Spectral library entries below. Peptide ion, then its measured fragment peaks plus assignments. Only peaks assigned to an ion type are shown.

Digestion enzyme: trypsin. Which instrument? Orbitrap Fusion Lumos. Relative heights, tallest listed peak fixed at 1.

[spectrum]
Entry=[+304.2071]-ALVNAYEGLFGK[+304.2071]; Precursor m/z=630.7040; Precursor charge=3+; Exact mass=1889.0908
(120.081 0.344) (imm(F));(136.075 0.402) (imm(Y));(214.119 0.039) (internal-VN)
(293.113 0.125) (internal-YE);(305.216 0.119) (cleaved tag);(350.135 0.120) (internal-YEG)
(376.251 0.224) (b1);(451.319 0.254) (y1);(468.777 0.088) (y6-H2O++)
(489.335 0.375) (b2);(508.341 1.000) (y2);(588.403 0.355) (b3)
(655.410 0.686) (y3);(702.447 0.581) (b4);(745.489 0.053) (a5)
(773.482 0.938) (b5);(825.514 0.093) (y5);(936.550 0.106) (b6)
(1065.586 0.053) (b7);(1122.609 0.114) (b8);(1123.615 0.135) (b8 isotope)
Confidence in the match: confident

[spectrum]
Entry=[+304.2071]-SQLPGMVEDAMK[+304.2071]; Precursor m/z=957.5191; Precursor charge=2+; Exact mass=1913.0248
(305.215 0.166) (cleaved tag);(364.254 0.054) (a1);(392.245 0.262) (b1)
(451.319 0.297) (y1);(492.312 0.116) (a2);(502.296 0.121) (b2-H2O)
(520.304 0.655) (b2);(582.362 0.174) (y2);(605.394 0.354) (a3)
(633.388 1.000) (b3);(653.397 0.342) (y3);(768.420 0.190) (y4)
(897.471 0.185) (y5);(918.509 0.153) (b6);(948.521 0.054) (precursor-H2O++)
(996.534 0.085) (y6);(1017.573 0.088) (b7);(1184.598 0.093) (y8)
(1261.650 0.147) (b9);(1281.647 0.839) (y9);(1332.687 0.093) (b10)
(1394.736 0.081) (y10);(1463.734 0.056) (b11);(1522.784 0.051) (y11)
Confidence in the match: confident

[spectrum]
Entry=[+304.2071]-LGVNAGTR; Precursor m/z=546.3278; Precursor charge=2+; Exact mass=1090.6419
(175.118 1.000) (y1);(259.139 0.245) (y2-NH3);(305.214 0.472) (cleaved tag)
(316.161 0.196) (y3-NH3);(333.183 0.177) (y3);(390.303 0.206) (a1)
(404.225 0.288) (y4);(418.298 0.634) (b1);(475.319 0.478) (b2)
(501.240 0.239) (y5-NH3);(518.265 0.204) (y5);(574.385 0.634) (b3)
(674.353 0.737) (y7);(688.428 0.570) (b4);(759.464 0.202) (b5)
(816.489 0.322) (b6)
Confidence in the match: confident